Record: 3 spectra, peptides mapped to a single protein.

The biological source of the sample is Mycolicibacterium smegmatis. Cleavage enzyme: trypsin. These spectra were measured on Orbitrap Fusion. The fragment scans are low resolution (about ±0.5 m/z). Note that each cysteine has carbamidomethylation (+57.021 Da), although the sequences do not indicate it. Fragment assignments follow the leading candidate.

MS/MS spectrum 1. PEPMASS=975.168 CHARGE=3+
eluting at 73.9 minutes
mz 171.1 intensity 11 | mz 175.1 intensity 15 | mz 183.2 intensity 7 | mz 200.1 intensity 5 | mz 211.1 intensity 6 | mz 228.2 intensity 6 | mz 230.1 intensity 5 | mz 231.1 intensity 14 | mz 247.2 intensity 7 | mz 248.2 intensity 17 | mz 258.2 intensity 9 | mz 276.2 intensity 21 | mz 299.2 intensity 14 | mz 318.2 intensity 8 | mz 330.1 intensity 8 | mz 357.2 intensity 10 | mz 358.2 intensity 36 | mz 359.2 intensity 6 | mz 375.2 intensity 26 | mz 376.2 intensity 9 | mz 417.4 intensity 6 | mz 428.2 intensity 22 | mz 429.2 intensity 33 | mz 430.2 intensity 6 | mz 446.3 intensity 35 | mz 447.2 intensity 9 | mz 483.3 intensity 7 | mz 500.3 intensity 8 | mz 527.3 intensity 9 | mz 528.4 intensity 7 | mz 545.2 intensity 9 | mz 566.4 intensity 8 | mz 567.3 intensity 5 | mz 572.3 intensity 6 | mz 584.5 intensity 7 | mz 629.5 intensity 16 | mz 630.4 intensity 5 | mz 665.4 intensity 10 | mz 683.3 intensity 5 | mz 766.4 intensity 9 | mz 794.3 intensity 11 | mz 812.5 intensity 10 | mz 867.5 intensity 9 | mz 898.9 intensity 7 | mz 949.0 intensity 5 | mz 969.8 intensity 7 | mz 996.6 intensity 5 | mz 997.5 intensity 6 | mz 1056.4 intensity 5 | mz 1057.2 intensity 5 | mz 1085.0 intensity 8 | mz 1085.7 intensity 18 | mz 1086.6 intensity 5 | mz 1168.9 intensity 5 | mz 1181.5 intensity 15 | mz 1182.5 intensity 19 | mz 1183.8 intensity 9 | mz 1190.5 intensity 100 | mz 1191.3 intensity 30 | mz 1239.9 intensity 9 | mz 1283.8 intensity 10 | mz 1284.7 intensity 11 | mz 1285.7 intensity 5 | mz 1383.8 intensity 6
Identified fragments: y1 (175.1) | a2 (248.2) | b2-H2O or y4(2+) (258.2) | b2 (276.2) | b3-H2O (357.2) | b3-NH3 (358.2) | b3-NH3 iso1 (359.2) | b3 (375.2) | b3 iso1 (376.2) | b4-H2O (428.2) | b4-NH3 (429.2) | b4-NH3 iso1 (430.2) | b4 (446.3) | b4 iso1 (447.2) | b5-H2O (527.3) | y5 (572.3) | y6 (629.5) | y6 iso1 (630.4) | y7 (766.4) | b8 (812.5) | y8 (867.5) | y18(2+) (949.0) | y9 (996.6) | y22(2+) (1085.0) | y11 (1182.5) | y24(2+) (1190.5) | y25(2+) (1239.9) | y12 (1283.8)
Best match: QFVAVPLGSGATVEGQVTGEETHGGVQLR [0.99]

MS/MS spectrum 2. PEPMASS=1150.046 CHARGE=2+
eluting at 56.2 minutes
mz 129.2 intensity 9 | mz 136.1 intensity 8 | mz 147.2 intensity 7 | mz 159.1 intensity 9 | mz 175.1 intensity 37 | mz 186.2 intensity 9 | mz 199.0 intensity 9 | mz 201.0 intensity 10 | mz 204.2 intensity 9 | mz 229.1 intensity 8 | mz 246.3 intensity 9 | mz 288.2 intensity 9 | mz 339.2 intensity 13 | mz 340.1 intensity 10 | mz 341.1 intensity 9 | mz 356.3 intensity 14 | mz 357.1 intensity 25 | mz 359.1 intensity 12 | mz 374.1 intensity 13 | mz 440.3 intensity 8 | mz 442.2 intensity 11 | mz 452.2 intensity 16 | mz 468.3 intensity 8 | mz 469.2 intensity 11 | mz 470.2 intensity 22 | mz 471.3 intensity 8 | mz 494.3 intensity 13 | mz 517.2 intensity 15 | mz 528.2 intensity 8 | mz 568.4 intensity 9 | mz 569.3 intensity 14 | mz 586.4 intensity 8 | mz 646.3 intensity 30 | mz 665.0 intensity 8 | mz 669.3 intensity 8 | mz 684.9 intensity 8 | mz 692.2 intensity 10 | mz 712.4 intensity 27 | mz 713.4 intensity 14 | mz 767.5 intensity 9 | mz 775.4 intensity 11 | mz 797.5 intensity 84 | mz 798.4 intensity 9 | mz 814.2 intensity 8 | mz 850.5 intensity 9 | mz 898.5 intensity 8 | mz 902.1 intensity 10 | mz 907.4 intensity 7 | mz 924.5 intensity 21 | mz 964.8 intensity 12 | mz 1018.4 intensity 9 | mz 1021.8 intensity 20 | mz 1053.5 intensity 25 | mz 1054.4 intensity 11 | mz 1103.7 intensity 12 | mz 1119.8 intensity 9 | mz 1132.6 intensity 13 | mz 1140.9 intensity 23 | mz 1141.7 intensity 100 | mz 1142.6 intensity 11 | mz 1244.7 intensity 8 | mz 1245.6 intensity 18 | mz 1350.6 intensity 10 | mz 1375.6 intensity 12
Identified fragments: Imm-Y (136.1) | y1 (175.1) | y2 (288.2) | b3 (357.1) | y3 (359.1) | y5 (517.2) | y6 (646.3) | b7-H2O (775.4) | y14(2+) (797.5) | y8-NH3 (907.4) | y8 (924.5) | a9 (1018.4) | precursor-H2O(2+) (1140.9) | y12 (1350.6) | b12 (1375.6)
Best match: QEVYADSRPLTDYDETGALR [0.99]

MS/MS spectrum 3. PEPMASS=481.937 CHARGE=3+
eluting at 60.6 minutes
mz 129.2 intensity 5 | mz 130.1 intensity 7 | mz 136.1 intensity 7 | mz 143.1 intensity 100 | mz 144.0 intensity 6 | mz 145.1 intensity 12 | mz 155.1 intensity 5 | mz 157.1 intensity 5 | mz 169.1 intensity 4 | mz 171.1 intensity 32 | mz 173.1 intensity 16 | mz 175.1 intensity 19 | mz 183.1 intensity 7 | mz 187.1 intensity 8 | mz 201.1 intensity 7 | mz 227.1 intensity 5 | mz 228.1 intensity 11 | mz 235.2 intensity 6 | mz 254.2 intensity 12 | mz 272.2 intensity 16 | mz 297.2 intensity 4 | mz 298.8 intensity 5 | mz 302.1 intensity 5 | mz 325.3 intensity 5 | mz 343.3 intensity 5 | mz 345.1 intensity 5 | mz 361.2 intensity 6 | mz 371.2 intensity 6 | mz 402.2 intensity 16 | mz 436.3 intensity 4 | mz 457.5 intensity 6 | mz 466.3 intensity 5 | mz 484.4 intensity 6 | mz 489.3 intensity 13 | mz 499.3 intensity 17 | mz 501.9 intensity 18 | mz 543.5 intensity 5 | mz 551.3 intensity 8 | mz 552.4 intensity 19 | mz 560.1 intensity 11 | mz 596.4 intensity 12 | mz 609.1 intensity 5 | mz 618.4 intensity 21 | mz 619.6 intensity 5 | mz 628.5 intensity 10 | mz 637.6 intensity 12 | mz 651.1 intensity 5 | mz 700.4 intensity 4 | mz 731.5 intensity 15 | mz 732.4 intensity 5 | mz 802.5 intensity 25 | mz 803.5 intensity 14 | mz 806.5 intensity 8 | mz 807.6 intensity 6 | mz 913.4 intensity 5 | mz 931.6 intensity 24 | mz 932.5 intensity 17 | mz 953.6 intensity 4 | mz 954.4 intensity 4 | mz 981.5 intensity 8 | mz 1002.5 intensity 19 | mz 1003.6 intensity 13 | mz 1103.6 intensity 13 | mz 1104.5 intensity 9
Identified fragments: a2 (143.1) | y1-H2O (157.1) | b2 (171.1) | y1 (175.1) | b3 (228.1) | y2-H2O (343.3) | y2 (361.2) | y6(2+) (402.2) | y7(2+) (466.3) | y3 (489.3) | y8(2+) (501.9) | y9(2+) (552.4) | y4 (618.4) | y11-H2O(2+) (628.5) | y11(2+) (637.6) | y5 (731.5) | y5 iso1 (732.4) | y6 (802.5) | y6 iso1 (803.5) | y7 (931.6) | y7 iso1 (932.5) | y8 (1002.5) | y8 iso1 (1003.6) | y9 (1103.6) | y9 iso1 (1104.5)
Best match: AVGLTAEALEKWR [0.99]

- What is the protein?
  Integral membrane protein (MSMEI_6600, I7GG50).

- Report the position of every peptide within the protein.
  QFVAVPLGSGATVEGQVTGEETHGGVQLR (135-163), AVGLTAEALEKWR (164-176), QEVYADSRPLTDYDETGALR (217-236).

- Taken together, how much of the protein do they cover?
  Coverage = 62/330 residues = 19%.